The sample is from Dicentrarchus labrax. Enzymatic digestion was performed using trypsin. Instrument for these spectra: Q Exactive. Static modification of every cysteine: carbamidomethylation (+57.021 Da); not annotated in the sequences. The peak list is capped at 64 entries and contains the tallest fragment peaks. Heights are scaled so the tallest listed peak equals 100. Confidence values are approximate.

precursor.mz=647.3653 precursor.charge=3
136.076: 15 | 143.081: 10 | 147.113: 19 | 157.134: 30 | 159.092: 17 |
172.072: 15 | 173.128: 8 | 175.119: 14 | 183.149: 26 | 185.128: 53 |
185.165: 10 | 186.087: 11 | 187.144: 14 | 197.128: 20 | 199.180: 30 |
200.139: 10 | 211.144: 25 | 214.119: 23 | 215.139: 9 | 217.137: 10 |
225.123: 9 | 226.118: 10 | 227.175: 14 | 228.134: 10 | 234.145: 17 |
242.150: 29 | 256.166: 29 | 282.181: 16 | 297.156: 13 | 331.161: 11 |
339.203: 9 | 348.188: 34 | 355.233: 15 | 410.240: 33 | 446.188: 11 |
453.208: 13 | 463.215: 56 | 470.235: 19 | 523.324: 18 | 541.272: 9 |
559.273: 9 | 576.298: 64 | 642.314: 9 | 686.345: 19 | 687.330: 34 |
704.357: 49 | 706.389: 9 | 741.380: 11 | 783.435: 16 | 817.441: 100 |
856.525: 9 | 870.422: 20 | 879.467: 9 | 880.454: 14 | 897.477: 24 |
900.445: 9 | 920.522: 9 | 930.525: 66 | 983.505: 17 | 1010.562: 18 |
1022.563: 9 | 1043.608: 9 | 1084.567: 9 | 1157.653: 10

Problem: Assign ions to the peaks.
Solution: 143.081 (internal-AA) | 147.113 (y1) | 157.134 (a2) | 172.072 (internal-GN) | 185.128 (b2) | 186.087 (internal-NA) | 187.144 (internal-TI-28) | 197.128 (internal-TI-18) | 199.180 (internal-IL-28) | 200.139 (internal-NI-28) | 214.119 (internal-AAA) | 215.139 (internal-TI) | 227.175 (internal-IL) | 228.134 (internal-NI) | 234.145 (y2) | 242.150 (internal-LQ) | 256.166 (b3) | 331.161 (y3-17) | 348.188 (y3) | 355.233 (internal-LLQ) | 410.240 (b5-18) | 446.188 (y4-17) | 463.215 (y4) | 523.324 (b6-18) | 559.273 (y5-17) | 576.298 (y5) | 686.345 (y6-18) | 687.330 (y6-17) | 704.357 (y6) | 783.435 (b9) | 817.441 (y7) | 879.467 (b10-18) | 880.454 (b10-17) | 897.477 (b10) | 930.525 (y8) | 1010.562 (b11) | 1043.608 (y9) | 1157.653 (y10)

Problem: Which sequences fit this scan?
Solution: IAAATIGNANILLQIDNSK
Conf.: 0.99

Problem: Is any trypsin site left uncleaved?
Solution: No missed cleavages.

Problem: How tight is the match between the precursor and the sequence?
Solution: +0.1 ppm, based on a calculated m/z of 647.3652.

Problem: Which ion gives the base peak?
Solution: m/z 817.441 = y7; the last 7 residues (LQIDNSK), charge 1+.

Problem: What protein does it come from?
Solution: Keratin 93 (krt94, A0A8C4ILG3), residues 141 to 159.